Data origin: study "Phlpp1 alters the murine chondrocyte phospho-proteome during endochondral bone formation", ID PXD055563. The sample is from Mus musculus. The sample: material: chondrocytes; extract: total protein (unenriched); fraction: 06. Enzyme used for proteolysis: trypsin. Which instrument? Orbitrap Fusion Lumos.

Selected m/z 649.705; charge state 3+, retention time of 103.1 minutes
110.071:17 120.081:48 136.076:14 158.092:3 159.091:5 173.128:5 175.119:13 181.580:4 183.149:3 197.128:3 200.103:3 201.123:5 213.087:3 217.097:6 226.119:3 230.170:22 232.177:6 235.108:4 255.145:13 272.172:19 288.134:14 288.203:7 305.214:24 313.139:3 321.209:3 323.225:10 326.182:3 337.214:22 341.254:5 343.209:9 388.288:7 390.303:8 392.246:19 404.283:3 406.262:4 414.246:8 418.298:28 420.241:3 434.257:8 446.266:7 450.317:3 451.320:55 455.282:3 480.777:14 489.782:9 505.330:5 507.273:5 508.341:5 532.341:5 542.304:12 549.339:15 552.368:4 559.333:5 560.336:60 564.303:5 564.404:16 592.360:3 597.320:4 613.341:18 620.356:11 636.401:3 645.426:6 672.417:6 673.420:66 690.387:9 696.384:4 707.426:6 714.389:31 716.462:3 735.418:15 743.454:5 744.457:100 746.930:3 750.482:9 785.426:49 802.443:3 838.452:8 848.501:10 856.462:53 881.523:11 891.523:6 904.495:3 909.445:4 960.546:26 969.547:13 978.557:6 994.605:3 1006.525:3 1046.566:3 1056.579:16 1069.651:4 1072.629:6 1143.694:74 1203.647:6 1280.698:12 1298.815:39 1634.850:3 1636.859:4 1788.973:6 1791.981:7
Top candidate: [+304.2071]-SPALAFSLAATAQAAPR
Assignment confidence: 99%
Modifications: a TMTpro tag on the N-terminus
Cleavages seen: 15 of 16
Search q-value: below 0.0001
From protein: KH domain-containing RNA-binding protein QKI (Qki, Q9QYS9)
Location: 211-227
Protein's organism: Mus musculus
Measured neutral mass: 1946.093 Da
Explained peaks:
120.081	imm(F)
158.092	y1-NH3
173.128	internal-SL-CO
175.119	y1
200.103	internal-AQ
201.123	internal-SL
217.097	internal-FS-H2O
235.108	internal-FS
255.145	y2-NH3
272.172	y2
305.214	tag ion
326.182	y3-NH3
343.209	y3
392.246	b1
414.246	y4
532.341	a3
542.304	y5
560.336	b3
613.341	y6
645.426	a4
673.420	b4
696.384	y7-H2O
714.389	y7
716.462	a5
744.457	b5
785.426	y8
838.452	y9-H2O
856.462	y9
891.523	b6
960.546	b7-H2O
969.547	y10
978.557	b7
1056.579	y11
1203.647	y12